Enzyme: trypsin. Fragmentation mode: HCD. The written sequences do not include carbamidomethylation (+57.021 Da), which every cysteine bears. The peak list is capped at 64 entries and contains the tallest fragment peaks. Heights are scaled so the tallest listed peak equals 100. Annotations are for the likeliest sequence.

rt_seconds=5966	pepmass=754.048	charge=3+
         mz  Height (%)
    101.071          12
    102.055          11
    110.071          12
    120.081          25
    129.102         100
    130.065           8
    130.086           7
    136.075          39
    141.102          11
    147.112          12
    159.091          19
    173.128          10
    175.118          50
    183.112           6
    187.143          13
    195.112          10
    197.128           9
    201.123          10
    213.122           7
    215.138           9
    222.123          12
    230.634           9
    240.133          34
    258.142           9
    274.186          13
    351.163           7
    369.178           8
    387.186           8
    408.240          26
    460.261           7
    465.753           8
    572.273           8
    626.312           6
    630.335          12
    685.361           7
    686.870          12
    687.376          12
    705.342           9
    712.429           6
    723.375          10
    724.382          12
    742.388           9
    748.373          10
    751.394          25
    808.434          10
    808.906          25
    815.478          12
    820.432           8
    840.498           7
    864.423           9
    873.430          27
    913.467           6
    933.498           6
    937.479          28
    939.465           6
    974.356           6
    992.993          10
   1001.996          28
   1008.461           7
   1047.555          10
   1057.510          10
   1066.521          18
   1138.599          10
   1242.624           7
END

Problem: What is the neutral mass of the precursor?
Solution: First m/z − 1.00728, then × 3: 2259.122 Da.

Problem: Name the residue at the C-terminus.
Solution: Arginine (R).

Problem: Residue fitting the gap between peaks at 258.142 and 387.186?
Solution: Difference 129.044, in line with glutamate (E) (residue mass 129.043).

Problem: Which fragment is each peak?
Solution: 102.055 (Imm-E) | 173.128 (int IS-CO) | 175.118 (y1+) | 183.112 (int IS-H2O) | 201.123 (int IS) | 222.123 (y3-NH3++) | 230.634 (y3++) | 240.133 (b2-H2O+) | 258.142 (b2+) | 369.178 (b3-H2O+) | 387.186 (b3+) | 408.240 (y6++) | 460.261 (y3+) | 465.753 (y7++) | 572.273 (y4-NH3+) | 626.312 (b5-H2O+) | 630.335 (y10++) | 685.361 (y5-NH3+) | 686.870 (y11++) | 687.376 (y11++ 13C) | 742.388 (y12-H2O++) | 748.373 (p-NH3+++) | 751.394 (y12++) | 808.906 (y13++) | 815.478 (y6+) | 864.423 (y14-H2O++) | 873.430 (y14++) | 913.467 (y7-NH3+) | 937.479 (y15++) | 992.993 (y16-H2O++) | 1001.996 (y16++) | 1057.510 (y17-H2O++) | 1066.521 (y17++) | 1242.624 (y10-NH3+)

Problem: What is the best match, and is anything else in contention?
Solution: KEEKEDEISLEDLIERER
Reliability: 99%

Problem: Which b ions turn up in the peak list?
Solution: b2 and b3.

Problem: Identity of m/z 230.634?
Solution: At m/z 230.634 the ion is y3++, which denotes the last 3 residues (RER), charge 2+.